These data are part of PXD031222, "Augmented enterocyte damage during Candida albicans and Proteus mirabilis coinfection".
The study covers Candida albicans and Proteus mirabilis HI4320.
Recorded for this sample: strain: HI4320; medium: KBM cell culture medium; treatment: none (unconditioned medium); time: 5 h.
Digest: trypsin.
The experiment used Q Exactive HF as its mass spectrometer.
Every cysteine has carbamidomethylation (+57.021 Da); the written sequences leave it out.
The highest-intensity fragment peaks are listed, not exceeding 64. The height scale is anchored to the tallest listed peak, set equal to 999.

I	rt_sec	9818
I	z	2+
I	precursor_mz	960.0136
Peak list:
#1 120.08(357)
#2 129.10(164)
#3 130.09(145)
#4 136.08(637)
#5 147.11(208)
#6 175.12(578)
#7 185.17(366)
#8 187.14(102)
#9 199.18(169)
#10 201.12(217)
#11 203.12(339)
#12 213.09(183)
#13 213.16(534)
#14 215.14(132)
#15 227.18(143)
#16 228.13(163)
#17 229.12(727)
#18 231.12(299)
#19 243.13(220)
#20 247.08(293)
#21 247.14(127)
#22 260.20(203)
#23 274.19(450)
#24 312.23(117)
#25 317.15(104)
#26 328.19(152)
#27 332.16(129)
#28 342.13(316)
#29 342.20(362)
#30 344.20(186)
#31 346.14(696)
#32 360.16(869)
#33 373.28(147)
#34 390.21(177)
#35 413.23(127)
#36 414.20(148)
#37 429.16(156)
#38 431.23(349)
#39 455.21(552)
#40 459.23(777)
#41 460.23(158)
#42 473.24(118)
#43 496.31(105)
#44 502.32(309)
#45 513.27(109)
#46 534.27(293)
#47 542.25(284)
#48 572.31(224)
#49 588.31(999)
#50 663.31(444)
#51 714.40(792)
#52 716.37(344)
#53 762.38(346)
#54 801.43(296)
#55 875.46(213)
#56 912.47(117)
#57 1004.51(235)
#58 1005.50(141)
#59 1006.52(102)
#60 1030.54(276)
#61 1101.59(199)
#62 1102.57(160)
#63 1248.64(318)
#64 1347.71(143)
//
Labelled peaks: 147.11 [y1 +K] | 260.20 [y2 +I] | 373.28 [y3 +L] | 502.32 [y4 +E] | 714.40 [y6 +PD] | 801.43 [y7 +S] | 1030.54 [y9 +TQ] | 1101.59 [y10 +A] | 1248.64 [y11 +F] | 1347.71 [y12 +V] | 229.12 [b2 +LD] | 360.16 [b3 +M] | 459.23 [b4 +V] | 572.31 [b5 +L] | 129.10 [y1-H2O] | 130.09 [y1-NH3] | 912.47 [y8-NH3] | 201.12 [a2] | 332.16 [a3] | 431.23 [a4] | 312.23 [int(VLV)] | 317.15 [int(TQS)] | 342.13 [int(PDE)] | 344.20 [int(MVL)] | 346.14 [int(DMV)] | 429.16 [int(SPDE)] | 455.21 [int(PDEL)] | 120.08 [imm. F]
Leading candidate: LDMVLVFATQSPDELIK
ID confidence: near certain
Other possibilities: none
Modifications: none
Chemical formula: C87H143N19O27S
Precursor mass error: +0.3 ppm
Explained intensity: 48%
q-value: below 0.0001
Source protein: Conjugal transfer protein (pilX4, B1VJ47)
Organism: Proteus mirabilis
Stretches of unproven order: L1-D2, T9-Q10, P12-D13